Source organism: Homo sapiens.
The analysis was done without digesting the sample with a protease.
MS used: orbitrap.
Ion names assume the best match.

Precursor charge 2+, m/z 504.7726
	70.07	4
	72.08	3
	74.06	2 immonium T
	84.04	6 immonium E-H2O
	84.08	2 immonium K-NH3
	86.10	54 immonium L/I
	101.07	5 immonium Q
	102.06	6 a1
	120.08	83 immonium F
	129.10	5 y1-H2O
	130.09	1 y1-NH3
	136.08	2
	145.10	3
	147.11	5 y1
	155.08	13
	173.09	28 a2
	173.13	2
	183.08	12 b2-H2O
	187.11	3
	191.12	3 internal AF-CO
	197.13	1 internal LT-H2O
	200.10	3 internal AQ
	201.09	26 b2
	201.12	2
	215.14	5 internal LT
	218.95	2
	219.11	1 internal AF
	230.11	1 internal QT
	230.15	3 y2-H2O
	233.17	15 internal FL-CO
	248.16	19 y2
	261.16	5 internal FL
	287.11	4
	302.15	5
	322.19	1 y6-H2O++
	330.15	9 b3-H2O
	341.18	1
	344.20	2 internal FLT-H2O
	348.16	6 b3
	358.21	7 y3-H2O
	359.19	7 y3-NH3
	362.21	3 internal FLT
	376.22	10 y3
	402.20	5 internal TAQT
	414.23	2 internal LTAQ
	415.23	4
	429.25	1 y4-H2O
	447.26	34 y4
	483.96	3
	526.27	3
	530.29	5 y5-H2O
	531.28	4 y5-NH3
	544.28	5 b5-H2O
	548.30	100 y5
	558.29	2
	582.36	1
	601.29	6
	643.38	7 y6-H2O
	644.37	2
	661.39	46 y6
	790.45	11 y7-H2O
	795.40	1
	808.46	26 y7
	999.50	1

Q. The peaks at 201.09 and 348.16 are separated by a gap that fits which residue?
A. The gap amounts to 147.07; the matching residue is phenylalanine (F) at residue mass 147.07.

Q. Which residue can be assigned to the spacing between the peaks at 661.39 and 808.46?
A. gap=147.07; residue=phenylalanine (F); residue mass=147.07

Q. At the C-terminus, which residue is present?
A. K, lysine.

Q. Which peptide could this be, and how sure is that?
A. EAFLTAQTK
Confidence: confident, 99%

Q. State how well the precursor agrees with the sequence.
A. Theoretical m/z 504.7717; mass error +1.9 ppm.